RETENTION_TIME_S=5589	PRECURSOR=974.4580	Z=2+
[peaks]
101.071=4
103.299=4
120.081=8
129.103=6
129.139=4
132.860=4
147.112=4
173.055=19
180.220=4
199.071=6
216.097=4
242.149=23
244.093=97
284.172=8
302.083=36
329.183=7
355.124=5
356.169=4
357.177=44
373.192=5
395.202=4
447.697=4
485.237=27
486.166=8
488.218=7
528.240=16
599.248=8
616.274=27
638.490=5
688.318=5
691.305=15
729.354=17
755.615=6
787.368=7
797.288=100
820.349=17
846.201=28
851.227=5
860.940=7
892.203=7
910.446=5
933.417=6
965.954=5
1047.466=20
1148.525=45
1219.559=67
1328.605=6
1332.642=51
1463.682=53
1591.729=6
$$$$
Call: DGALQMLATNIEYDEHK [almost certain]
Chemical formula: C83H130N22O30S | Mass error: -1.5 ppm | Matched intensity: 69%
Explained peaks: 244.093 b3, 1219.559 y10, 1463.682 y12, 1332.642 y11, 1148.525 y9, 357.177 b4, 485.237 b5, 616.274 b6, 242.149 internal-LQ, 1047.466 y8, 173.055 b2, 820.349 y6, 729.354 b7, 528.240 y4, 691.305 y5, 599.248 b6-NH3, 284.172 y2, 787.368 y13-H2O 2+, 329.183 a4, 129.103 y1-H2O, 1591.729 y13, 373.192 internal-LQM, 965.954 precursor-NH3 2+, 101.071 imm Q, 216.097 a3, 147.112 y1, 395.202 y3-H2O

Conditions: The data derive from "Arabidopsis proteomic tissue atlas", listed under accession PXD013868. Sample origin: Arabidopsis thaliana. Sample details: strain: Columbia-0; genotype: wild type. Proteolysis was carried out with trypsin. Instrument used: Q Exactive HF. Fragmentation used: HCD.